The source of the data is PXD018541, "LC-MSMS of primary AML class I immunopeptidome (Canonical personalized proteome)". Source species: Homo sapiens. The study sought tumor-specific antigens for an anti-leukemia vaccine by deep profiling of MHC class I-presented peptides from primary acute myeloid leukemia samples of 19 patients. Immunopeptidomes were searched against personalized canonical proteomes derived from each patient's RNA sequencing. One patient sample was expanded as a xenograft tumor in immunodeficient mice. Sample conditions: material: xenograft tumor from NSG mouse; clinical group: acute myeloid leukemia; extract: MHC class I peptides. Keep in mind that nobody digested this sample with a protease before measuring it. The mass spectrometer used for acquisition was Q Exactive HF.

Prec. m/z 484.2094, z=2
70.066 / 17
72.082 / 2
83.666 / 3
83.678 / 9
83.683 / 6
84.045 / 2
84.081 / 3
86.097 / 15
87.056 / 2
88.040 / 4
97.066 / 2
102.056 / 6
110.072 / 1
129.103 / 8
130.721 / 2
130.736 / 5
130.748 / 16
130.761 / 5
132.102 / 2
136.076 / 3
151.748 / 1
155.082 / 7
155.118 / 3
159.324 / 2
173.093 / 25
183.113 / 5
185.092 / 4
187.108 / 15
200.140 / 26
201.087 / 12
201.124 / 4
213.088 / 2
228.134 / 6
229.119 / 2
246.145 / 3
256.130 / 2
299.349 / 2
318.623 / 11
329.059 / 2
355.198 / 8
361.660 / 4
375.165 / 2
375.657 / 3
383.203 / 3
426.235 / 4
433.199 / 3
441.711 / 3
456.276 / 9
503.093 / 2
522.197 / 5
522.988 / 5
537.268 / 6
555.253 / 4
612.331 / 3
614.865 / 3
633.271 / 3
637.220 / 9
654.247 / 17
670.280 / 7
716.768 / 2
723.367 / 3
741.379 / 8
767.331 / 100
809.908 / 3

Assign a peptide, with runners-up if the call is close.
{"AEPDGDHNI": "near certain"}

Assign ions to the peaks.
132.102 y1+
246.145 y2+
383.203 y3+
555.253 y5+
670.280 y6+
767.331 y7+
201.087 b2+
228.134 y2-H2O+
229.119 y2-NH3+
375.165 y7-H2O++
375.657 y7-NH3++
173.093 a2+
185.092 internal PD-CO
213.088 internal PD
522.197 internal PDGDH
70.066 P immonium
84.045 E-H2O immonium
86.097 L/I immonium
87.056 N immonium
88.040 D immonium
102.056 E immonium
110.072 H immonium

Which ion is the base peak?
Identity of m/z 767.331: y7+ - the last 7 residues (PDGDHNI), charge 1+.

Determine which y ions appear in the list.
y1, y2, y3, y5, y6 and y7.

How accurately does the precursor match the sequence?
Theory gives m/z 484.2094; the error is then 0.0 ppm.